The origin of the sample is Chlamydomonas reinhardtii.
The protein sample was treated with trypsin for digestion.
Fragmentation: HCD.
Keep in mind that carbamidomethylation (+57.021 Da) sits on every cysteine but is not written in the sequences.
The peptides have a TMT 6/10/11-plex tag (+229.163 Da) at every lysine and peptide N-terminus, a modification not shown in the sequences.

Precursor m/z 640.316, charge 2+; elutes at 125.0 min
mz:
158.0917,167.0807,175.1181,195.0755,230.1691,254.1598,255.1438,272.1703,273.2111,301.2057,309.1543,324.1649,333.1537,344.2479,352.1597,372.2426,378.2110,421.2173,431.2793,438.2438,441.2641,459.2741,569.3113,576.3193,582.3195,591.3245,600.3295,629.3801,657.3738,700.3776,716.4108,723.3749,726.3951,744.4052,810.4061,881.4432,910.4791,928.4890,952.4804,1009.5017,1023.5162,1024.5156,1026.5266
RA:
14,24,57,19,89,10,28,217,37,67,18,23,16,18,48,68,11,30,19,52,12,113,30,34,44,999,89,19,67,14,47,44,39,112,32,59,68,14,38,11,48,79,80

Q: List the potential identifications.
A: AASPTSPS(+79.97)PR - very high, 99%

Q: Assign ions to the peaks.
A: y1-NH3 158.09, y1 175.12, cleaved tag 230.17, y2-H2O 254.16, y2-NH3 255.14, y2 272.17, a1 273.21, b1 301.21, a2 344.25, b2 372.24, a3 431.28, y4-H3PO4 438.24, b3-H2O 441.26, b3 459.27, parent-H3PO4^2+ 591.32, a5 629.38, b5 657.37, a6 716.41, y7-H3PO4 723.37, b6-H2O 726.40, b6 744.41, y8-H3PO4 810.41, y9-H3PO4 881.44, b8-H3PO4 910.48